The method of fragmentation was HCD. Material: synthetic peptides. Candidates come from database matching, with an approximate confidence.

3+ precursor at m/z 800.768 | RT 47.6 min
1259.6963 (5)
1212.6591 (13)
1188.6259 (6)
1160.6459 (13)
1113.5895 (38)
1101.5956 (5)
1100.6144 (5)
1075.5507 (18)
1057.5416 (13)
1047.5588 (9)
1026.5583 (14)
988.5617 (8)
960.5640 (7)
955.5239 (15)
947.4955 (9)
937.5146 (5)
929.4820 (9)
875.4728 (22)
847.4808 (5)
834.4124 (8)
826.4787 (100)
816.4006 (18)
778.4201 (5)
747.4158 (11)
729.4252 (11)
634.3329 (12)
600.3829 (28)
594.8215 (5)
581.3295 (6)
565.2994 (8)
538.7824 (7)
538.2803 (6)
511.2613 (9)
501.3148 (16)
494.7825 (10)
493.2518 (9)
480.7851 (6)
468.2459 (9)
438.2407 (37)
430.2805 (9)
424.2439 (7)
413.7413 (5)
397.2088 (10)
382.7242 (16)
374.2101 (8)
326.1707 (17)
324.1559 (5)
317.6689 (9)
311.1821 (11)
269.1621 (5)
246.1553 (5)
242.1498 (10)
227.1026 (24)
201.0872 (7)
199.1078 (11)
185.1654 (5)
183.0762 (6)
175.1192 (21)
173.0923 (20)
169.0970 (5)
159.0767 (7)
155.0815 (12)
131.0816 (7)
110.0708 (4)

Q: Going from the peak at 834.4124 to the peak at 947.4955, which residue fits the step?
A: Peak-to-peak difference 113.0831; matches leucine or isoleucine (L/I), residue mass 113.0841.

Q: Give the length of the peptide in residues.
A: 23 residues in total.

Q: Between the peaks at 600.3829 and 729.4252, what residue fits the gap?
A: That is a gap of 129.0423, so it matches glutamate (E) (residue mass 129.0426).

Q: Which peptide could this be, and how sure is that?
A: EAPGRPPELQLVSAEPEVAALAR (prob. 0.99)

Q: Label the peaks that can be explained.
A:
mz,ion
826.48,y8
1113.59,y11
600.38,y6
227.10,internal PE
175.12,y1
173.09,a2
1075.55,b10
816.40,b8-18
326.17,internal PEV
501.31,y5
955.52,y9
1026.56,y10
1212.66,y12
1057.54,b10-18
155.08,internal PG
634.33,internal PGRPPE
729.43,y7
199.11,internal PE-28
311.18,internal PGR
242.15,internal LQ
397.21,internal PEVA
947.50,b9
511.26,b5
468.25,internal PELQ
430.28,y4
493.25,b5-18
1047.56,a10
929.48,b9-18
834.41,b8
565.30,internal PPELQ
201.09,b2
538.78,b10^2 M+1
159.08,internal SA
131.08,internal SA-28
183.08,b2-18
581.33,internal PELQL
538.28,b10^2
413.74,y8^2
246.16,y2
937.51,y9-18
594.82,b11^2
324.16,internal PPE
1100.61,y21^2
169.10,internal AP

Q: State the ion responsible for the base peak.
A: Ion: y8. m/z: 826.4787. Corresponds to the last 8 residues (PEVAALAR), charge 1+.